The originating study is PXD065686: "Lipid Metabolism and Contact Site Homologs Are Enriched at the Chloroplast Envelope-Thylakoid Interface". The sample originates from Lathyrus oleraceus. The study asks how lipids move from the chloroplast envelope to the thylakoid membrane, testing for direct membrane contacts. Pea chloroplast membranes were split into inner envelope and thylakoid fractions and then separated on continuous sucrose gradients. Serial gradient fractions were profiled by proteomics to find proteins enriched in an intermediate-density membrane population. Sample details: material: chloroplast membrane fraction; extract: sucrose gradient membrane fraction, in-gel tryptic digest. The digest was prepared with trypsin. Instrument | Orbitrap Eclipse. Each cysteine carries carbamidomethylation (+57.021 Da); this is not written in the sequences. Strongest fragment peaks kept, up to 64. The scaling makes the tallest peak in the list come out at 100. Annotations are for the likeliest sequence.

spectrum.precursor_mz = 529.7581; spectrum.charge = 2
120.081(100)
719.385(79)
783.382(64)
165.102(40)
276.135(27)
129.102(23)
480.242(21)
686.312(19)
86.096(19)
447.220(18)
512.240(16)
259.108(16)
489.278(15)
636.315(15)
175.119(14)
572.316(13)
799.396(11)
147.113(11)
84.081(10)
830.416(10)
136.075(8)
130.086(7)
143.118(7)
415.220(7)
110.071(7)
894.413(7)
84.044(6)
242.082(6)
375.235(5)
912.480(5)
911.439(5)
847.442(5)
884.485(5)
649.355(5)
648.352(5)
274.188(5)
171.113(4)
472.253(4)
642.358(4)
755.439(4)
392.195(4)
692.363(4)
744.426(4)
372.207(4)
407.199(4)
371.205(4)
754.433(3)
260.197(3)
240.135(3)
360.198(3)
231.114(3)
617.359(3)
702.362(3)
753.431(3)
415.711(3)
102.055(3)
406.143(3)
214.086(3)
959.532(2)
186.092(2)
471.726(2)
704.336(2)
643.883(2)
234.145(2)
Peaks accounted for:
| m/z | ion |
|---|---|
| 175.12 | y1 +R |
| 274.19 | y2 +V |
| 375.24 | y3 +T |
| 489.28 | y4 +N |
| 636.32 | y5 +M(ox) |
| 783.38 | y6 +F |
| 392.20 | y6²⁺ |
| 911.44 | y7 +Q |
| 276.14 | b2 +FQ |
| 472.25 | y4-NH3 |
| 572.32 | y5-CH4SO |
| 719.39 | y6-CH4SO |
| 360.20 | y6-CH4SO²⁺ |
| 847.44 | y7-CH4SO |
| 894.41 | y7-NH3 |
| 447.22 | y7-H2O²⁺ |
| 259.11 | b2-NH3 |
| 84.04 | Imm-Q-NH3 |
| 120.08 | Imm-F |
Interpretation: FQFM(ox)NTVR 0.99
Modified residues: oxidation on M4
Formula: C47H71N13O13S
Explained intensity: 56%
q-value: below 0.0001
Protein's organism: Pisum sativum
Order taken from the database: none